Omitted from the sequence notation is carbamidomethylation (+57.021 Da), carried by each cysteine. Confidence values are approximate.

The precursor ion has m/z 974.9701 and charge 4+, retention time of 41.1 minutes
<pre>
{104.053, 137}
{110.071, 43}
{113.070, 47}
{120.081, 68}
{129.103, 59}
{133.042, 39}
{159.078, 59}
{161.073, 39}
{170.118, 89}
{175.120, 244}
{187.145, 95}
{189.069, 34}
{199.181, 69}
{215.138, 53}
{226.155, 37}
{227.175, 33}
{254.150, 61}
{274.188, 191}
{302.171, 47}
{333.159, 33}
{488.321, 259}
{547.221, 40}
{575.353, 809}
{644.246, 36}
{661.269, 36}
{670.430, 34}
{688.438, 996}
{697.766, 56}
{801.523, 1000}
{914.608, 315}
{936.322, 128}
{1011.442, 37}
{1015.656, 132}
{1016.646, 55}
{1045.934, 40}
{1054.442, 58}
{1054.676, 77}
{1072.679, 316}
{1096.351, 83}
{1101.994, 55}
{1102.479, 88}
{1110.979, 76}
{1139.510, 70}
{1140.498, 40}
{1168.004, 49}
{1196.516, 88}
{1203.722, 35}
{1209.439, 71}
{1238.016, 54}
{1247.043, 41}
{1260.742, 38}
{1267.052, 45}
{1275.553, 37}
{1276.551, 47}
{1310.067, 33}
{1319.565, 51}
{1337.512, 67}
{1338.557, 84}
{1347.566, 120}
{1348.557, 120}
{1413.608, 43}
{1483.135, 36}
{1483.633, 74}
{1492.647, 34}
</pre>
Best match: KECENCDCLQGFQLTHSLGGGTGSGMGTLLISK[+86.0368]VR (prob. 0.90)
Elemental formula: C161H266N48O56S4 | Monoisotopic mass: 3895.8325 Da | Share of listed intensity explained: 85% | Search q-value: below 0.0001 | From protein: Tubulin beta-3 chain (Tubb3, Q9ERD7) | Protein's organism: Mus musculus | Neutral mass: 3895.851 Da
Assigned peaks: 801.52: y6; 688.44: y5; 575.35: y4; 1072.68: y9; 914.61: y7; 488.32: y3; 175.12: y1; 274.19: y2; 104.05: immonium M; 1015.66: y8; 936.32: b7; 1347.57: b25(2+); 187.15: internal LT-CO; 1196.52: b21(2+); 1102.48: b18-NH3(2+); 1096.35: b8; 1054.68: y9-H2O; 1110.98: b18(2+); 1483.63: b28-H2O(2+) 13C; 1209.44: b9; 199.18: internal LL-CO; 120.08: immonium F; 159.08: internal GT; 1054.44: b17(2+); 697.77: b11(2+); 215.14: internal LT; 1168.00: b20(2+); 302.17: internal SK[+86.0368]; 110.07: immonium H; 1247.04: b22(2+); 1045.93: b17-NH3(2+); 547.22: b4; 133.04: immonium C(cam); 161.07: internal GM-CO; 1260.74: y11; 1275.55: b23(2+); 661.27: b5; 1483.14: b28-H2O(2+); 1203.72: y10; 670.43: y5-H2O; 189.07: internal GM; 227.18: internal LL; 333.16: internal QGF; 1310.07: b24-H2O(2+)

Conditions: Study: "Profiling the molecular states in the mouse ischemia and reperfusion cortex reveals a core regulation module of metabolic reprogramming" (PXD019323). Sample origin: Mus musculus. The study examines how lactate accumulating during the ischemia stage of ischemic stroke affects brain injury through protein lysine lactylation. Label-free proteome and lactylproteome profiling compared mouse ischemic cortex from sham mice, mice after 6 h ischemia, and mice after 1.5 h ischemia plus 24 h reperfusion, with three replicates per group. Peptides were generated by digestion with trypsin. Data were collected with HCD fragmentation on Q Exactive Plus.